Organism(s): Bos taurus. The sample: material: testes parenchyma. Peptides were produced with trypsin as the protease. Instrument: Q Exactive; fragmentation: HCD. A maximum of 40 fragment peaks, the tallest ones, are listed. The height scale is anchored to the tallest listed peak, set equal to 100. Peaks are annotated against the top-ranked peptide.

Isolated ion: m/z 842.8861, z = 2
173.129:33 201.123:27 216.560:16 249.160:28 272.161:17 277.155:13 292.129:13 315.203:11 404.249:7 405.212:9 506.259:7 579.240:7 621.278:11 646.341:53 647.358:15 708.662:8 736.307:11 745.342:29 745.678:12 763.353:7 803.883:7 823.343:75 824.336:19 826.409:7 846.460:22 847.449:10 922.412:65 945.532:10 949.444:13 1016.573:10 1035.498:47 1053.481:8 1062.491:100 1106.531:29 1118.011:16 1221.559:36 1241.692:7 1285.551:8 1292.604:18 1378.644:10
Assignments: 506.259 -> y4, 621.278 -> y5, 736.307 -> y6, 823.343 -> y7, 922.412 -> y8, 1035.498 -> y9, 1106.531 -> y10, 1221.559 -> y11, 1292.604 -> y12, 292.129 -> b3, 579.240 -> b6, 763.353 -> b8, 745.342 -> b8-H2O
Matches:
- FGSTADALVSDDETTR [99%]
Monoisotopic mass: 1683.7588 Da; Error: -0.7 ppm; Share of listed intensity explained: 42%; Cleavages seen: 10 of 15; Protein's organism: Bos taurus